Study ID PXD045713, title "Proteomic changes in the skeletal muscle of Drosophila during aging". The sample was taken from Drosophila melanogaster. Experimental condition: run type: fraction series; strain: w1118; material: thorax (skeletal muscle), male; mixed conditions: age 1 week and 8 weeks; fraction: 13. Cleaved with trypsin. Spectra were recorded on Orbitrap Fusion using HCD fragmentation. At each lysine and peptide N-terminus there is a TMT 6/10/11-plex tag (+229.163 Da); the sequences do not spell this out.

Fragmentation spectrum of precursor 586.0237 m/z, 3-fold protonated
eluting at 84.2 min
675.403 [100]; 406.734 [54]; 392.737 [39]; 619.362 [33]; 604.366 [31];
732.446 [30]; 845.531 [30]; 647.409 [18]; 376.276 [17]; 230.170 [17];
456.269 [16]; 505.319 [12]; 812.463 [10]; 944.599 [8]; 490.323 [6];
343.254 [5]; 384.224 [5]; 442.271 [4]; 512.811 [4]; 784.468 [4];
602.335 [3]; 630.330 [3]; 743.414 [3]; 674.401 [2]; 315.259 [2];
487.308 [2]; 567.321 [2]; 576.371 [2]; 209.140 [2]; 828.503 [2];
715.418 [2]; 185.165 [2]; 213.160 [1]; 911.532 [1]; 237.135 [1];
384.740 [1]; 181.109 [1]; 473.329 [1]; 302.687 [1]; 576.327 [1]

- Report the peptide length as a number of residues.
  Number of residues: 11.

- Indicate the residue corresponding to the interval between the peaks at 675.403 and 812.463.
  A residue mass of 137.059, that of histidine (H), matches the observed gap of 137.060.

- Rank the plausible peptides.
  IFNAHVLLNEK (99%)

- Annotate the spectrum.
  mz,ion
185.165,int VL-CO
209.140,int HV-CO
213.160,int VL
230.170,whole tag
237.135,int HV
315.259,a1
343.254,b1
376.276,y1
406.734,b5++
456.269,b6++
487.308,y2-H2O
490.323,b2
505.319,y2
512.811,b7++
576.371,a3
602.335,y3-NH3
604.366,b3
619.362,y3
647.409,a4
675.403,b4
715.418,y4-NH3
732.446,y4
784.468,a5
812.463,b5
828.503,y5-NH3
845.531,y5
911.532,b6
944.599,y6

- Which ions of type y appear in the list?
  y1, y2, y3, y4, y5 and y6.

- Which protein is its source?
  Nitrilase and fragile histidine triad fusion protein NitFhit (NitFhit, O76464), residues 123 to 133.